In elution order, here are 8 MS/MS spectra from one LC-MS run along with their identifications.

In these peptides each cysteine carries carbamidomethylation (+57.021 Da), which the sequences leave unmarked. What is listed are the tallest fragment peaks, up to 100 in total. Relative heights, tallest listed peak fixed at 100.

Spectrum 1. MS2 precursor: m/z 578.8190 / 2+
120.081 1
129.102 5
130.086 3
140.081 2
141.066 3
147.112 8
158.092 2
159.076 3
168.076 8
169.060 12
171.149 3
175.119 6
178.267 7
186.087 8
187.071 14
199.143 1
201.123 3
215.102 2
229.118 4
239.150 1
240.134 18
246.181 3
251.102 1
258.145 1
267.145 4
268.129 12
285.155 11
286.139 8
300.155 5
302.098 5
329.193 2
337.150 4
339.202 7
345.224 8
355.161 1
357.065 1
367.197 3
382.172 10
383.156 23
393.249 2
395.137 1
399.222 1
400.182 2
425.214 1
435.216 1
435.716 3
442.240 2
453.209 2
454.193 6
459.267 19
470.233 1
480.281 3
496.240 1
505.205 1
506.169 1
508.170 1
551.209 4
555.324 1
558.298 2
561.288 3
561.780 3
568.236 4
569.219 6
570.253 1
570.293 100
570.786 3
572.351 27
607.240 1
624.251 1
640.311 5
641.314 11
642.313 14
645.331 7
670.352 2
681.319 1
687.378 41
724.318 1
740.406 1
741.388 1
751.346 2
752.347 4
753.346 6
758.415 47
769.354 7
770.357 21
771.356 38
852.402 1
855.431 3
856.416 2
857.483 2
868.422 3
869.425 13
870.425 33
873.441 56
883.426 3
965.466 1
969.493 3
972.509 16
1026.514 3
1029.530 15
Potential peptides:
1. ADLVLSTQPGR, fairly confident, 90%
Chemical formula: C49H85N15O17
Calculated mass: 1155.6248 Da
Identified fragments:
  158.092 y1-NH3
  159.076 a2
  169.060 b2-H2O
  175.119 y1
  187.071 b2
  300.155 b3
  329.193 y3
  399.222 b4
  558.298 y5
  645.331 y6
  740.406 y7-H2O
  741.388 y7-NH3
  758.415 y7
  857.483 y8
Likely also present: QGVDADINGLR (2+), giving b2 186.087, b3 285.155, y3 345.224, b4 400.182, y4 459.267, y5 572.351, y6 687.378, y8 873.441, y9 972.509, y10 1029.530

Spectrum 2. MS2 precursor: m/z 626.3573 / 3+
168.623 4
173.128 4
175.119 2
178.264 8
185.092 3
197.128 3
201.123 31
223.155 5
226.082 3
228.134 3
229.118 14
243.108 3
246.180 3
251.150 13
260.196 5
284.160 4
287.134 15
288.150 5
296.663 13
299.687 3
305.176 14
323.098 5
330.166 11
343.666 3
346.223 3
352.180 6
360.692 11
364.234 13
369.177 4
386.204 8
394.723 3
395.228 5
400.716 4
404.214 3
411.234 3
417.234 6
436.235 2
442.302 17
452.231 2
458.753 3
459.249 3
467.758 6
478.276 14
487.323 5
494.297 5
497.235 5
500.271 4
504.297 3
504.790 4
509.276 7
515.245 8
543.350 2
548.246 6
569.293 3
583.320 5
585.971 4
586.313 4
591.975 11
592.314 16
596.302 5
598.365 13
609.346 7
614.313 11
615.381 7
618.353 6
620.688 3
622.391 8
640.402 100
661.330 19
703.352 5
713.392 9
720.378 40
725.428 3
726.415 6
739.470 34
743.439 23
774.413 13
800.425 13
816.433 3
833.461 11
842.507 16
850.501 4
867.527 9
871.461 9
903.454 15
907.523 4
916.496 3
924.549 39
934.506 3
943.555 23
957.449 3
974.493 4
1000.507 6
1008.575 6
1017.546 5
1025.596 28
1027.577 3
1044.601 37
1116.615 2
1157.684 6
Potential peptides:
1. HLINNQLTTVQQNLIK, confident, 99%
Chemical formula: C82H141N25O25
Calculated mass: 1876.0530 Da
Identified fragments:
  223.155 a2
  251.150 b2
  260.196 y2
  288.150 b5-NH3++
  296.663 b5++
  346.223 b3-H2O
  352.180 b6-NH3++
  360.692 b6++
  364.234 b3
  417.234 b7++
  458.753 b8-H2O++
  459.249 b8-NH3++
  467.758 b8++
  478.276 b4
  487.323 y4
  509.276 b9-H2O++
  592.314 b5
  615.381 y5
  703.352 b6-NH3
  720.378 b6
  726.415 y6-NH3
  743.439 y6
  800.425 b14-H2O++
  816.433 b7-NH3
  833.461 b7
  842.507 y7
  916.496 b8-H2O
  934.506 b8
  943.555 y8
  1017.546 b9-H2O
  1027.577 y9-NH3
  1044.601 y9
  1116.615 b10-H2O
  1157.684 y10

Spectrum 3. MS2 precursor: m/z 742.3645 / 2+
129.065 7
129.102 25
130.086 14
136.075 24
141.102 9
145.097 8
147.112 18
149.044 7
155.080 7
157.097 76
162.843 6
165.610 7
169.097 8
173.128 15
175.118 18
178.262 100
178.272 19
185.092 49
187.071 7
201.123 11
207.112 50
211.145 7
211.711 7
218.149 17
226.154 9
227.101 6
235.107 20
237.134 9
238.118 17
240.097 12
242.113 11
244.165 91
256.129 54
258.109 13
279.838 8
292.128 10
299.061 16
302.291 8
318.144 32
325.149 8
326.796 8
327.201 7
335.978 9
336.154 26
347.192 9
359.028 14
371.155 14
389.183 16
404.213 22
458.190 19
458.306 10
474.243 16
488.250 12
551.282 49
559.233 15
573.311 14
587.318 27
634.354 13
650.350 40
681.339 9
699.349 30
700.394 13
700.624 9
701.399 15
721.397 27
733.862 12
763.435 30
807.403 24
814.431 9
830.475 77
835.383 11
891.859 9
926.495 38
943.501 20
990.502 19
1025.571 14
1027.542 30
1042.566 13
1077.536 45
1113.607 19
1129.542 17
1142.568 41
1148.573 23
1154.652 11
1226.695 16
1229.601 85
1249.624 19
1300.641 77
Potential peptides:
1. SFTASCPVSGFVPK, confident, 99%
Chemical formula: C67H102N16O20S
Calculated mass: 1482.7177 Da
Identified fragments:
  129.102 y1-H2O
  130.086 y1-NH3
  147.112 y1
  207.112 a2
  226.154 y2-H2O
  235.107 b2
  244.165 y2
  292.128 internal SGF
  318.144 b3-H2O
  336.154 b3
  389.183 b4-H2O
  488.250 internal PVSGF
  587.318 internal PVSGFV
  634.354 y6
  830.475 y8
  990.502 y9
  1077.536 y10
  1148.573 y11
  1249.624 y12
Likely also present: SPASDTYIVFGEAK (2+), giving b2 185.092, y2 218.149, b3 256.129, y3 347.192, y4 404.213, b5 458.190, y5 551.282, b6 559.233, y6 650.350, y7 763.435, b8 835.383, y8 926.495, y9 1027.542, y10 1142.568, y11 1229.601, y12 1300.641

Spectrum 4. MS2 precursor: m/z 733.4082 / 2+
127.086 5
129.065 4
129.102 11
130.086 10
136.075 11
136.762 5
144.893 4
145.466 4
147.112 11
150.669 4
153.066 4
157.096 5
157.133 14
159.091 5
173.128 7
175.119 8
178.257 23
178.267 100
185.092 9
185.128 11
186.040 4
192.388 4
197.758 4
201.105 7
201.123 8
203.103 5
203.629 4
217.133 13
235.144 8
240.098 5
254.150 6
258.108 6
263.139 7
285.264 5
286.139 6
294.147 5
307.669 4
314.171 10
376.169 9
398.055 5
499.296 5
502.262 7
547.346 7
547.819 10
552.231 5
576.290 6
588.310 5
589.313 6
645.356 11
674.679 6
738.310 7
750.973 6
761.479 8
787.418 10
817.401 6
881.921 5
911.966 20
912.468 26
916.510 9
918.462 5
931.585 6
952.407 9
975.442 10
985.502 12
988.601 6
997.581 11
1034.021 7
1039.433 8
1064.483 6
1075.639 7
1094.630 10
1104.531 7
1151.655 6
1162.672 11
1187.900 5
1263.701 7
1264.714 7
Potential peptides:
1. TTTSSGGLTISSLLK, fairly confident, 90%
Chemical formula: C62H112N16O24
Calculated mass: 1464.8035 Da
Identified fragments:
  129.102 y1-H2O
  130.086 y1-NH3
  147.112 y1
  185.092 b2-H2O
  203.103 b2
  286.139 b3-H2O
  547.346 y5
  761.479 y7
  931.585 y9
  988.601 y10
  1075.639 y11
  1162.672 y12
  1263.701 y13
  1264.714 y13 M+1

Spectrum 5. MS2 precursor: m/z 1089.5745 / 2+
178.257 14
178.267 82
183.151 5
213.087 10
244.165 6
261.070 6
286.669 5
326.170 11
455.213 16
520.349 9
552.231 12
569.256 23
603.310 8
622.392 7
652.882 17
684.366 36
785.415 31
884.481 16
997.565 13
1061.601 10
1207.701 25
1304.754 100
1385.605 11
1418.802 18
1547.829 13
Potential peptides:
1. AAYPDLENPPLLVTPSQQPK, fairly confident, 90%
Chemical formula: C99H156N24O31
Calculated mass: 2177.1368 Da
Identified fragments:
  213.087 internal PD
  244.165 y2
  326.170 internal PDL
  455.213 internal PDLE
  520.349 internal PPLLV
  569.256 internal PDLEN
  652.882 y12++
  684.366 y6
  785.415 y7
  884.481 y8
  997.565 y9
  1207.701 y11
  1304.754 y12
  1418.802 y13
  1547.829 y14

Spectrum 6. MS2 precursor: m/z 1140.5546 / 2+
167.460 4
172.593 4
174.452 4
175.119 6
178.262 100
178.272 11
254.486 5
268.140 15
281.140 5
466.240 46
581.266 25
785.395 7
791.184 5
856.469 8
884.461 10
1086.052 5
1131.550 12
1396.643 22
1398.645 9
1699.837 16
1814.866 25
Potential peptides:
1. [-17.0265]-QRPYSVAVPAFSQGLDDYGAR, fairly confident, 90%
Chemical formula: C102H150N28O32
Calculated mass: 2279.0971 Da
Identified fragments:
  175.119 y1
  268.140 b2
  466.240 y4
  581.266 y5
  785.395 b7
  856.469 a8
  884.461 b8
  1131.550 p-H2O++
  1396.643 y13
  1699.837 b16
  1814.866 b17

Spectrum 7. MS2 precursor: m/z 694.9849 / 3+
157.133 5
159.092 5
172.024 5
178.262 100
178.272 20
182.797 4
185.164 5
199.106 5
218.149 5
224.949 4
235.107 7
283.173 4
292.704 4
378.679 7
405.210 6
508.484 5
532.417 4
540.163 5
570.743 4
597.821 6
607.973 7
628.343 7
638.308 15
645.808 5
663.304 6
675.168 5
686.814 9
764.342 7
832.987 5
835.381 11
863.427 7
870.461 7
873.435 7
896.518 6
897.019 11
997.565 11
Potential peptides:
1. WCSNTPFELIATEETER, fairly confident, 90%
Chemical formula: C90H135N23O32S
Calculated mass: 2081.9364 Da
Identified fragments:
  159.092 Imm-W
  405.210 y3
  663.304 y5
  764.342 y6
  835.381 y7

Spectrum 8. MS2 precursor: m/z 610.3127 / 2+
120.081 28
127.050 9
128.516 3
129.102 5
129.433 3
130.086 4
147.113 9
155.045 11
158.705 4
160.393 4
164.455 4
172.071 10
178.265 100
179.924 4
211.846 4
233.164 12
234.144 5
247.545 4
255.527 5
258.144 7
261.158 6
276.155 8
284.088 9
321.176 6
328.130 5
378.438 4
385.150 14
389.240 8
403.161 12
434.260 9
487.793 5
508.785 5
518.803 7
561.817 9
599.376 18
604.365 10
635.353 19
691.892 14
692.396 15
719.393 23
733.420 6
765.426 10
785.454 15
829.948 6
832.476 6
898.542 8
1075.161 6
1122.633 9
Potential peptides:
1. [-17.0265]-QEFIDGILSSK, confident, 99%
Chemical formula: C55H86N12O19
Calculated mass: 1218.6132 Da
Identified fragments:
  120.081 Imm-F
  129.102 y1-H2O
  130.086 y1-NH3
  147.113 y1
  234.144 y2
  321.176 y3
  434.260 y4
  604.365 y6
  719.393 y7
  832.476 y8
Likely also present: GNEFLFSHLWPLIEK (3+), giving b2 172.071, y2 276.155, y3 389.240, y5 599.376, y6 785.454, y7 898.542, y9 1122.633

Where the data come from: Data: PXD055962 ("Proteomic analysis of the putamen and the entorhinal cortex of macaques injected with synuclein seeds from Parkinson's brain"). Baboons were injected in the striatum with small or large alpha-synuclein proteopathic seeds purified from Parkinson's disease brains to study prion-like spreading in primates. Proteomics of the putamen (local) and entorhinal cortex (distant) was performed to assess temporal and spatial responses to seed injection. Experimental condition: organism: Papio (baboon). Digest: trypsin. Spectra from Orbitrap Fusion Lumos, fragmentation method HCD.